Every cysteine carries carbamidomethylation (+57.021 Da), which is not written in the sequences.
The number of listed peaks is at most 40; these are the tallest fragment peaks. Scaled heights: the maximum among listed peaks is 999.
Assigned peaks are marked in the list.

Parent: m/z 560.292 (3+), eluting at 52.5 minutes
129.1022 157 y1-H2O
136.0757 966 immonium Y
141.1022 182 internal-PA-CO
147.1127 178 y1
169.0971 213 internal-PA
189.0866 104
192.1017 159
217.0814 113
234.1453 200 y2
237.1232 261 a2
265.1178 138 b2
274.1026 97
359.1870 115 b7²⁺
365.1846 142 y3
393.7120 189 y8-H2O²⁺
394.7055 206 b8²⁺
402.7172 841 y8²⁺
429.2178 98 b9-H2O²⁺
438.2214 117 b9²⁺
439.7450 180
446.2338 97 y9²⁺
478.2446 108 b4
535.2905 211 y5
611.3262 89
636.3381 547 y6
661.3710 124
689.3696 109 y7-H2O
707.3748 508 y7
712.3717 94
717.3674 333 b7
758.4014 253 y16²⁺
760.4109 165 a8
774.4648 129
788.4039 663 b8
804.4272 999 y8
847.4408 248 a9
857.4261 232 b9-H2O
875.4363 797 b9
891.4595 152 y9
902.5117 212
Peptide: YTGRPAAASPATGLMSK (firm, 99%)
Bond coverage: 12 of 16
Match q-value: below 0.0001
Observed mass: 1677.854 Da
Order taken from the database: G3-R4, P5-A7, G13-L14

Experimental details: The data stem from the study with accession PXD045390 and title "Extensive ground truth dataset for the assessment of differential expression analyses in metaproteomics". Digested with trypsin. Instrument used: Orbitrap Exploris 480. Fragmentation used: HCD.